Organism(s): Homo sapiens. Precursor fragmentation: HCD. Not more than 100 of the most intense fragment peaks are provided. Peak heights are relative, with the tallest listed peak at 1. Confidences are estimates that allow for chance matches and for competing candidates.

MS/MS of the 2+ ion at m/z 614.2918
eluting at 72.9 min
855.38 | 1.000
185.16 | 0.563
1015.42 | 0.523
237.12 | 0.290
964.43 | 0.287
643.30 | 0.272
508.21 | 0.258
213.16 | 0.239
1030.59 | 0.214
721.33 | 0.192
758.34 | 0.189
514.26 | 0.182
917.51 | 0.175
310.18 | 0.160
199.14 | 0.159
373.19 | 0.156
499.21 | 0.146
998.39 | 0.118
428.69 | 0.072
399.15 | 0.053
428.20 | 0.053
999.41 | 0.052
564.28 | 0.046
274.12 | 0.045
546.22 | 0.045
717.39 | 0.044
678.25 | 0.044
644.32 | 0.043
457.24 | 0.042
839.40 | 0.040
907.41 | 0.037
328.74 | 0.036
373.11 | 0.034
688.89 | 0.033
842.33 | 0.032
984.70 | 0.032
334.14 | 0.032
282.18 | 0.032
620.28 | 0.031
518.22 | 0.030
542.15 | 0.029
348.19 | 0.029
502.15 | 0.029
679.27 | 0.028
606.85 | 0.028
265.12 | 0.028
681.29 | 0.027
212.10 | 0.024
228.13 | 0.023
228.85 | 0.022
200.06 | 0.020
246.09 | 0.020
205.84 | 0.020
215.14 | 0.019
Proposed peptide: VIC(cam)PDEGFYK (high)
Calculated monoisotopic mass: 1226.5642 Da
Error: +4.0 ppm
Explained intensity: 64%
Species: Homo sapiens
Measured neutral mass: 1226.569 Da
Peak assignments: 855.38 is y7, 185.16 is a2, 1015.42 is y8, 643.30 is y5, 508.21 is y8^2+, 213.16 is b2, 758.34 is y6, 514.26 is y4, 310.18 is y2, 373.19 is b3, 499.21 is y8-H2O^2+, 998.39 is y8-NH3, 399.15 is int(PDEG), 428.20 is y7^2+, 274.12 is int(IC(cam)), 546.22 is int(PDEGF), 457.24 is y3, 373.11 is int(C(cam)PD), 334.14 is int(EGF)